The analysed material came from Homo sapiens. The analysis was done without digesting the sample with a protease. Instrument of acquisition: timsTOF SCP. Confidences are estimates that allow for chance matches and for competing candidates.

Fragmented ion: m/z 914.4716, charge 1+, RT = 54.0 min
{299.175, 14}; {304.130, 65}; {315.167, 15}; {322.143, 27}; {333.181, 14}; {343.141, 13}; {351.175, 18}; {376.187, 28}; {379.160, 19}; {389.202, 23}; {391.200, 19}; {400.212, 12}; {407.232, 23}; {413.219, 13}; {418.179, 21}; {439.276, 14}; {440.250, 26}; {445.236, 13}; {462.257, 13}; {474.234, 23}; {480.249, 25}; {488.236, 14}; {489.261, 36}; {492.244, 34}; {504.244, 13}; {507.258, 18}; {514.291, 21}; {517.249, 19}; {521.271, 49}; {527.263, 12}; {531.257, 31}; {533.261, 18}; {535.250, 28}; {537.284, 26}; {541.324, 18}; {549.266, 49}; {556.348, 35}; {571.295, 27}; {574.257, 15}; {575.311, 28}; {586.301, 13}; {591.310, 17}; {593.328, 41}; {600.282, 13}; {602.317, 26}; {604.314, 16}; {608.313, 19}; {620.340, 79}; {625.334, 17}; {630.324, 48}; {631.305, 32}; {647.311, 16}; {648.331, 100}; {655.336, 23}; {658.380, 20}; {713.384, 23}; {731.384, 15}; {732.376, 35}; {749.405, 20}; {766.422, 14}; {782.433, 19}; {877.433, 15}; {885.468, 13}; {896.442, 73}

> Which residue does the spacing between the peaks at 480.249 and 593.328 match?
A residue mass of 113.084, that of leucine or isoleucine (L/I), matches the observed gap of 113.079.

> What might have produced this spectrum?
GTYIGGVTF
Confidence: 99%

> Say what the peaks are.
| m/z | ion |
|---|---|
| 315.167 | int(GGVT) |
| 322.143 | b3 |
| 391.200 | int(YIGG) |
| 474.234 | b5-H2O |
| 480.249 | y5 |
| 492.244 | b5 |
| 521.271 | a6 |
| 531.257 | b6-H2O |
| 549.266 | b6 |
| 575.311 | y6-H2O |
| 593.328 | y6 |
| 620.340 | a7 |
| 630.324 | b7-H2O |
| 648.331 | b7 |
| 731.384 | b8-H2O |
| 749.405 | b8 |
| 896.442 | p-H2O |

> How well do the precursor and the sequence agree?
The error is +10.7 ppm, given a calculated m/z of 914.4618.

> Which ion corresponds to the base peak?
The peak at m/z 648.331 comes from b7, that is, the first 7 residues (GTYIGGV), charge 1+.

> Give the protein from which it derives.
NAD(P) transhydrogenase, mitochondrial (NNT, Q13423), residues 745 to 753.